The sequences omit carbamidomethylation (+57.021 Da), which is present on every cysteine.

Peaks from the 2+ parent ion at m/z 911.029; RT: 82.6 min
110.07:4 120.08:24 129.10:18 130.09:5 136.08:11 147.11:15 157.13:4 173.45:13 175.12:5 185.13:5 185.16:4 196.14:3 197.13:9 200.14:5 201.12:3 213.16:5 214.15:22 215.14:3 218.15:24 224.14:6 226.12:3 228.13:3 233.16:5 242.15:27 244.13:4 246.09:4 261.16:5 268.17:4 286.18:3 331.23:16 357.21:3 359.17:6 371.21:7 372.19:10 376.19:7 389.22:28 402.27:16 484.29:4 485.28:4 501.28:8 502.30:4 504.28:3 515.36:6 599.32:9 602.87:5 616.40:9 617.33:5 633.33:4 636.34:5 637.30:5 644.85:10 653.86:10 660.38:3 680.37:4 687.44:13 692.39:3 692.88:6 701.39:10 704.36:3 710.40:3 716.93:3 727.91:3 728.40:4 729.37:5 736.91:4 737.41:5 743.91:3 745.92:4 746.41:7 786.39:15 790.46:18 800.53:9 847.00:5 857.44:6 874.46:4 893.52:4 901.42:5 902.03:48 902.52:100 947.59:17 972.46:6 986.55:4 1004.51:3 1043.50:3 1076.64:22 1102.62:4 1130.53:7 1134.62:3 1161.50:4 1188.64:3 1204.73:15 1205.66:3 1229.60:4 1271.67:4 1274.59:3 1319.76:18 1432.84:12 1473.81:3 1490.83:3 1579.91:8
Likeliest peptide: QLFLDKEFLATLALAK
Match confidence: high, 90%
Other possibilities: QLFLDKEFIATLALAK (very low, 5%)
The I/L forms fit the peaks equally well.
Modifications: none
Chemical formula: C87H141N19O23
Theoretical neutral mass: 1820.0448 Da
Share of listed intensity explained: 80%
Backbone bonds with an ion: 15 of 15
Order not fixed by the main ion series: none
Assigned peaks, taking the likeliest candidate: 902.52 precursor-17^2; 902.03 precursor-18^2; 389.22 b3; 242.15 b2; 120.08 imm(F); 218.15 y2; 1076.64 y10; 214.15 a2; 129.10 y1-18; 1319.76 y12; 790.46 y14^2; 947.59 y9; 331.23 y3; 402.27 y4; 1204.73 y11; 147.11 y1; 687.44 y7; 1432.84 y13; 372.19 b3-17; 644.85 b11-18^2; 701.39 b12-18^2; 653.86 b11^2; 616.40 y6; 599.32 b5-18; 800.53 y8; 197.13 internal TL-18; 1579.91 y14; 371.21 b3-18; 376.19 internal FLD; 746.41 b13^2 iso1; 857.44 b7-17; 224.14 b2-18; 515.36 y5; 185.13 internal LA; 130.09 y1-17; 847.00 y15^2; 261.16 internal LF; 233.16 internal LF-28; 200.14 y2-18; 602.87 y11^2; 737.41 b13-17^2; 617.33 b5; 745.92 b13^2; 485.28 b4-17; 244.13 internal DK; 484.29 b4-18; 736.91 b13-18^2; 728.40 b6-17; 502.30 b4; 874.46 b7; 157.13 internal LA-28; 268.17 internal LAT-18; 357.21 internal LDK; 215.14 internal TL; 1473.81 b13-17; 201.12 y2-17; 710.40 b12^2; 1205.66 b10; 660.38 y12^2; 1004.51 b8-17; 1490.83 b13; 716.93 y13^2; 1188.64 b10-17; 1134.62 b9; 286.18 internal LAT; 504.28 internal FLDK

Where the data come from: The study covers Sulfurospirillum multivorans and Sulfurospirillum cavolei NBRC 109482. Conditions of this sample: material: cells; extract: crude extract, short SDS gel cleanup. The peptides come from proteins digested with trypsin. Fragmentation was carried out by HCD, with Orbitrap Fusion as the instrument.